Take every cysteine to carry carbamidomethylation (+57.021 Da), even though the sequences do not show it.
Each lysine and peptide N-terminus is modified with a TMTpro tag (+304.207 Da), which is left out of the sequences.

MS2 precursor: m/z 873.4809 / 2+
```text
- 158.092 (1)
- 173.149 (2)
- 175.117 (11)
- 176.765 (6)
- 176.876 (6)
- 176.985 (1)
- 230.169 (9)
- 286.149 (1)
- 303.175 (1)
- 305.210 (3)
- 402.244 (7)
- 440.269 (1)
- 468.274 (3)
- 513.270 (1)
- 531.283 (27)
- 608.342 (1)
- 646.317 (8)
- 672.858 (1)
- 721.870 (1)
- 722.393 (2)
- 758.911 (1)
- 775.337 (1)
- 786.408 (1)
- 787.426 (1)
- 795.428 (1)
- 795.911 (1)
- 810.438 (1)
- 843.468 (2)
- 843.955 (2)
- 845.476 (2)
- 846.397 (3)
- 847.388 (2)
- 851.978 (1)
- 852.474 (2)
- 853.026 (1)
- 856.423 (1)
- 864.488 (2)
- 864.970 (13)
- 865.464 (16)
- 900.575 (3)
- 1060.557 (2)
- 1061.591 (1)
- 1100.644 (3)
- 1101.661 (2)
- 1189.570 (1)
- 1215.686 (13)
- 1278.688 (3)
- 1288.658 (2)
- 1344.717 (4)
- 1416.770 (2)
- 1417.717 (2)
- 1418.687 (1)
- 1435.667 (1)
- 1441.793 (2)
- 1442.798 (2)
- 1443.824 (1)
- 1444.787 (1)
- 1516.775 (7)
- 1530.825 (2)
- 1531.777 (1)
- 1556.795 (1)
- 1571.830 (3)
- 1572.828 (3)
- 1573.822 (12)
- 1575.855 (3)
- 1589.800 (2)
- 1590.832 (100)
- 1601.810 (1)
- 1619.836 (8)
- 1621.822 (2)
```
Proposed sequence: YKAEDEVQR [99%]
Mods: only the fixed ones; Monoisotopic mass: 1744.9605 Da; Bond coverage: 7 of 8; Neutral mass: 1744.947 Da; Residues whose order the peaks leave open: A3-E4
Peak annotations:
ion	m/z
y1+	175.117
y2+	303.175
y3+	402.244
y4+	531.283
y5+	646.317
y7+	846.397
y8+	1278.688
b1+	468.274
b2+	900.575
b4+	1100.644
b5+	1215.686
b5++	608.342
b6+	1344.717
b6++	672.858
b7++	722.393
b8+	1571.830
y1-NH3+	158.092
y2-NH3+	286.149
y4-H2O+	513.270
parent-H2O++	864.488
parent-NH3++	864.970
cleaved tag	305.210
parent-NH3++ M+1	865.464
b8+ M+1	1572.828

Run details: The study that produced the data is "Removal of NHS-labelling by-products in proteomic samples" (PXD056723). Organisms in this study: Homo sapiens and Bos taurus. Experimental condition: strain: Expi293; material: cell line tryptic peptides; treatment: Tris quench. Proteolytic enzyme: trypsin. Fragmentation by HCD; spectra measured on Orbitrap Ascend.